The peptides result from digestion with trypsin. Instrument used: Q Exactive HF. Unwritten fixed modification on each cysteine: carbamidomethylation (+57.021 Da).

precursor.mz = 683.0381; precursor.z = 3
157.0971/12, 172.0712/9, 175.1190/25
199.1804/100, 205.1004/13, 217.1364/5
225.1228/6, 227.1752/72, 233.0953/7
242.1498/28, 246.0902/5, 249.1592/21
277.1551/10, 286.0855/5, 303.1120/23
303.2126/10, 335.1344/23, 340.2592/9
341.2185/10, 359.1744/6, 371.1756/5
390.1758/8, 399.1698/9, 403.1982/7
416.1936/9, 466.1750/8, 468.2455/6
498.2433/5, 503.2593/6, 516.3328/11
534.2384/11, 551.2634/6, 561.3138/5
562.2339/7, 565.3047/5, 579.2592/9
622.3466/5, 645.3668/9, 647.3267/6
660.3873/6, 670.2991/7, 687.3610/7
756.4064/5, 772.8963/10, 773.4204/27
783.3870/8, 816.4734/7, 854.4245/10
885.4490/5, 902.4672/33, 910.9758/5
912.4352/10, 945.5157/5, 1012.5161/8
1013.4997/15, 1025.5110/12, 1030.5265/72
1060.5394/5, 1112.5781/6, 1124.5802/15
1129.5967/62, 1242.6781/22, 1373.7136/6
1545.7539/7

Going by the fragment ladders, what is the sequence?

The precursor at m/z 683.0381, charge 3+, has a neutral mass of 2046.092 Da.

y series, reading in from the C-terminus, initial value water plus a proton (19.018):
y1 175.1190: +156.1012 = R
y2 303.2126: +128.0936 = K
y? 645.3668: +342.1542 = a gap of unknown composition
y? 773.4204: +128.0536 = Q
y? 902.4672: +129.0468 = E
y? 1030.5265: +128.0593 = Q
y? 1129.5967: +99.0702 = V
y? 1242.6781: +113.0814 = L/I
y? 1373.7136: +131.0355 = M
Whole peptide (MH+) minus the last y ion: 673.39 = a gap of unknown composition

b ladder, read from the N-terminal end, beginning with a proton (1.007):
b2 227.1752: +226.1679 = a mass that would fit L/I + L/I
b3 340.2592: +113.0840 = L/I

Across the two ladders, b 340.2592 to the complement of y 1373.7136: 334.13 = a gap of unknown composition

These steps get as far as [gap 226.1679]L[gap 334.13]MLVQEQ[gap 342.1542]KR, leaving the gaps open. Leu and Ile weigh the same, so both are written L.

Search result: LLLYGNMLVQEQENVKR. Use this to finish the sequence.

LL accounts for the 226.1679 gap (calc. 226.168).
YGN accounts for the 334.13 gap (calc. 334.128).
ENV accounts for the 342.1542 gap (calc. 342.154).
Total: 2046.093 Da calculated, 2046.092 Da from the precursor.

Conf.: confident
Fragment annotation: 175.1190 (y1), 303.2126 (y2), 645.3668 (y5), 773.4204 (y6), 902.4672 (y7), 1030.5265 (y8), 1129.5967 (y9), 565.3047 (y9²⁺), 1242.6781 (y10), 1373.7136 (y11), 687.3610 (y11²⁺), 772.8963 (y13²⁺), 854.4245 (y14²⁺), 910.9758 (y15²⁺), 227.1752 (b2), 340.2592 (b3), 756.4064 (y6-NH3), 885.4490 (y7-NH3), 1012.5161 (y8-H2O), 1013.4997 (y8-NH3), 1112.5781 (y9-NH3), 199.1804 (a2), 172.0712 (internal GN), 246.0902 (internal NM), 249.1592 (internal LY-CO), 277.1551 (internal LY), 303.1120 (internal GNM), 335.1344 (internal YGN), 341.2185 (internal LVQ), 359.1744 (internal NML), 416.1936 (internal GNML), 466.1750 (internal YGNM)